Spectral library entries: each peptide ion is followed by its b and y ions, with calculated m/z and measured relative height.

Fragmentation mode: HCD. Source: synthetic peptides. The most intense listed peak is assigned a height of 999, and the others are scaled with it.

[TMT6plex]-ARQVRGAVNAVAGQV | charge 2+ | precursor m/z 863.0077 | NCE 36
591.357 599 b(9)++
626.875 400 b(10)++
676.410 599 b(11)++
711.928 400 b(12)++
740.439 999 b(13)++
804.468 999 b(14)++

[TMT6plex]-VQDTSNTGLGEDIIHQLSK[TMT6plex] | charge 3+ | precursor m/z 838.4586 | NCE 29
329.239 166 b(1)
376.276 333 y(1)
421.258 749 y(5)++
457.297 83 b(2)
463.308 749 y(2)
477.800 166 y(6)++
534.342 83 y(7)++
572.324 333 b(3)
576.392 999 y(3)
673.372 83 b(4)
704.450 999 y(4)
760.404 83 b(5)
841.509 916 y(5)
874.447 250 b(6)
905.463 333 b(15)++
954.593 333 y(6)
969.492 416 b(16)++
971.526 83 y(16)++
975.494 250 b(7)
1026.034 166 b(17)++
1032.516 416 b(8)
1145.600 250 b(9)
1331.664 166 b(11)
1368.768 83 y(10)
1446.691 583 b(12)
1559.775 333 b(13)
1672.859 333 b(14)

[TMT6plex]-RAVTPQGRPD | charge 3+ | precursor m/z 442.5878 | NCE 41
193.639 450 b(1)++
229.158 120 b(2)++
231.098 709 y(2)
278.692 80 b(3)++
329.216 240 b(4)++
335.169 130 y(6)++
377.742 40 b(5)++
441.772 210 b(6)++
444.220 480 y(4)
457.308 80 b(2)
470.282 210 b(7)++
556.377 70 b(3)
572.279 490 y(5)
657.424 80 b(4)
669.331 999 y(6)
770.379 100 y(7)
869.448 40 y(8)
939.557 40 b(7)
940.485 120 y(9)

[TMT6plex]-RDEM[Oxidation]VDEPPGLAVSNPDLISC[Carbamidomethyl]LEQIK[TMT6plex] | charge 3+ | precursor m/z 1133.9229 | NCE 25
376.276 491 y(1)
489.360 206 y(2)
496.239 301 b(6)++
501.298 63 b(2)
553.807 16 y(7)++
560.761 127 b(7)++
609.287 63 b(8)++
610.350 32 y(8)++
617.418 222 y(3)
630.341 32 b(3)
657.813 32 b(9)++
666.892 32 y(9)++
686.324 48 b(10)++
742.866 174 b(11)++
746.461 222 y(4)
772.931 476 y(11)++
778.385 365 b(12)++
827.919 476 b(13)++
829.953 63 y(12)++
859.545 159 y(5)
871.435 206 b(14)++
873.469 63 y(13)++
876.445 16 b(5)
928.456 793 b(15)++
958.522 32 y(15)++
976.983 95 b(16)++
991.472 444 b(6)
1019.576 238 y(6)
1034.496 539 b(17)++
1091.038 396 b(18)++
1106.608 999 y(7)
1120.514 571 b(7)
1140.627 777 y(19)++
1147.580 682 b(19)++
1191.096 143 b(20)++
1205.148 222 y(20)++
1219.692 270 y(8)
1271.112 95 b(21)++
1327.654 143 b(22)++
1332.776 285 y(9)
1392.175 159 b(23)++
1456.204 127 b(24)++
1484.725 48 b(11)
1512.746 159 b(25)++
1544.856 428 y(11)
1555.762 48 b(12)
1654.831 63 b(13)
1658.898 79 y(12)
1745.931 127 y(13)
1844.999 32 y(14)
1855.906 79 b(15)

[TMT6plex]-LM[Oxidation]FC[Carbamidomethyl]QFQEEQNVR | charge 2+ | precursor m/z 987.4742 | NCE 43
175.119 619 y(1)
274.187 160 y(2)
343.254 999 b(1)
388.230 110 y(3)
490.290 100 b(2)
516.289 330 y(4)
637.358 60 b(3)
645.331 230 y(5)
774.374 60 y(6)
797.389 40 b(4)
902.433 60 y(7)
925.447 50 b(5)
1049.501 70 y(8)
1177.560 60 y(9)
1337.590 40 y(10)
1484.659 30 y(11)

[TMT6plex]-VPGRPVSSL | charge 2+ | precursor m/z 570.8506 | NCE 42
132.102 80 y(1)
219.134 150 y(2)
306.166 50 y(3)
320.211 160 b(4)++
329.239 999 b(1)
368.737 20 b(5)++
418.271 20 b(6)++
426.291 20 b(2)
461.787 40 b(7)++
483.313 110 b(3)
502.287 160 y(5)
505.303 70 b(8)++
639.414 20 b(4)
658.388 20 y(6)
715.410 40 y(7)
812.462 929 y(8)